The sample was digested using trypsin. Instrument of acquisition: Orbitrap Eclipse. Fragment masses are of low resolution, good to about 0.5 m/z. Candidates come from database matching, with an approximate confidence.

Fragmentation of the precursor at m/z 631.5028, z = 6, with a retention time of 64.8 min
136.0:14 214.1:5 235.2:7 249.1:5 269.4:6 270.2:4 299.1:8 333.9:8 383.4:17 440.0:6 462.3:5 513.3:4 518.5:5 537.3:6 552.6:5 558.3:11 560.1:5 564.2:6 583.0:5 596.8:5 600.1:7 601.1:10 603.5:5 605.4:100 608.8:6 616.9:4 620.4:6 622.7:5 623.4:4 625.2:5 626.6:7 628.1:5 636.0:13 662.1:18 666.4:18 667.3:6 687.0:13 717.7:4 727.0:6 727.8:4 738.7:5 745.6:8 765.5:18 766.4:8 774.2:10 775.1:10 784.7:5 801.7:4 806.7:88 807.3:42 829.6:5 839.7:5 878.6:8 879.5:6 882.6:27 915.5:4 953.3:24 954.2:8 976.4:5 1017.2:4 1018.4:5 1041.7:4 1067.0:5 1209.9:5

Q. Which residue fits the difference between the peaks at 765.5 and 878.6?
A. Observed difference: 113.1. Matching residue: leucine or isoleucine (L/I). Residue mass: 113.1.

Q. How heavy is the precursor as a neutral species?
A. With 1.00728 as the proton mass, (m/z − 1.00728) × 6 = 3782.973 Da.

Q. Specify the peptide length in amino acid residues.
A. Residue count: 35.

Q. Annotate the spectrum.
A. 806.7 [y22 3+]; 882.6 [y25 3+]; 953.3 [y17 2+]; 662.1 [y5]; 765.5 [b7]; 666.4 [b6]; 383.4 [b7 2+]; 136.0 [imm(Y)]; 636.0 [y17 3+]; 774.2 [y21 3+]; 878.6 [b8]; 333.9 [b6 2+]; 766.4 [b7 M+1]; 727.0 [y13 2+]; 667.3 [b6 M+1]; 537.3 [b5]; 879.5 [b8 M+1]; 269.4 [b5 2+]; 440.0 [b8 2+]; 1017.2 [y18 2+]

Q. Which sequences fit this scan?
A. HSSPQEVLYVGGIPSTVKPQQVHVLGPTVSDESRR
Probability correct: 0.99

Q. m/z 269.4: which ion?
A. At m/z 269.4: b5 2+, corresponding to the first 5 residues (HSSPQ), charge 2+.

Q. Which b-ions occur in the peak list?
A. b5, b6, b7 and b8.

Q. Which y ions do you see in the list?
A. y5, y13, y17, y18, y21, y22 and y25.

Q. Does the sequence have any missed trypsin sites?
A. 1: after R34.